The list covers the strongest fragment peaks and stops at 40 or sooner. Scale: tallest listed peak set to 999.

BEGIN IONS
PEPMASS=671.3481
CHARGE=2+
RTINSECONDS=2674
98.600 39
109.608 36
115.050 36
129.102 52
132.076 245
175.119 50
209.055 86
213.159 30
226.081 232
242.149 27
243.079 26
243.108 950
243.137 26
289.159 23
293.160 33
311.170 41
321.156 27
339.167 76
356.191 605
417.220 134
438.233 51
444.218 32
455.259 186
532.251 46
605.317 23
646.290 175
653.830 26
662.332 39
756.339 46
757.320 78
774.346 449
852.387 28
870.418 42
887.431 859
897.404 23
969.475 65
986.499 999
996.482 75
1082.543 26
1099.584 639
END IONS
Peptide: NQIVIQNDQNR 99%
Formula: C54H92N20O20 | Calculated monoisotopic mass: 1340.6797 Da | Intensity explained: 87% | Backbone bonds with an ion: 9 of 10 | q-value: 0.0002 | Neutral mass: 1340.682 Da
Fragment assignments: y1 at 175.119 | internal IV at 213.159 | b2-NH3 at 226.081 | internal QI at 242.149 | b2 at 243.108 | y2 at 289.159 | b3-NH3 at 339.167 | b3 at 356.191 | y3 at 417.220 | b4-NH3 at 438.233 | y7²⁺ at 444.218 | b4 at 455.259 | y4 at 532.251 | y10-H2O²⁺ at 605.317 | y5 at 646.290 | p-H2O²⁺ at 662.332 | y6-H2O at 756.339 | y6-NH3 at 757.320 | y6 at 774.346 | y7 at 887.431 | y8-NH3 at 969.475 | y8 at 986.499 | y9 at 1099.584

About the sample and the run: Proteins were digested with trypsin. MS/MS on Q Exactive HF, fragmentation by HCD.